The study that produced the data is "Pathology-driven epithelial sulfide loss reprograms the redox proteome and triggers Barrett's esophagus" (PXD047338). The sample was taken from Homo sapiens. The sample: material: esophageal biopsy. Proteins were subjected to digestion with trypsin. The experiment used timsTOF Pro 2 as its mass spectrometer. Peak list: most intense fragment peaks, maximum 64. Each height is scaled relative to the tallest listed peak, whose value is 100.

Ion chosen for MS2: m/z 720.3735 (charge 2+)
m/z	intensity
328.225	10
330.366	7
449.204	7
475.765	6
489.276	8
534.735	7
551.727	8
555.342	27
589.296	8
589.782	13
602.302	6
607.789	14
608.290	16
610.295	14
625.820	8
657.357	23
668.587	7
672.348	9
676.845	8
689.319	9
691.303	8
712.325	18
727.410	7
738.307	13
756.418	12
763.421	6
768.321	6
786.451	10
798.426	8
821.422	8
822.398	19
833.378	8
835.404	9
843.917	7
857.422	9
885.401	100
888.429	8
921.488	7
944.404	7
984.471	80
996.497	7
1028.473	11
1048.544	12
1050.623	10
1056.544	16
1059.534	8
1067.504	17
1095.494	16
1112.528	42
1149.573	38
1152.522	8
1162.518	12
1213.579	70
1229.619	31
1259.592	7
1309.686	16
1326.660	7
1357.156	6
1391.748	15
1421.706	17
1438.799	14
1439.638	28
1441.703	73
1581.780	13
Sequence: IITQVFEM[+15.9949]DISK
Estimated confidence: probable, 90%
Other possibilities: none in contention
Chemical formula: C64H106N14O21S
Mass error: -3.7 ppm
Bond coverage: 5 of 11
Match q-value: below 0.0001
Measured neutral mass: 1438.732 Da
Order not fixed by the main ion series: F6-K12
Assignments: b3 328.23; y7 885.40; y8 984.47; y9-NH3 1095.49; y9 1112.53; y10-CH4SO 1149.57; y10 1213.58; y11 1326.66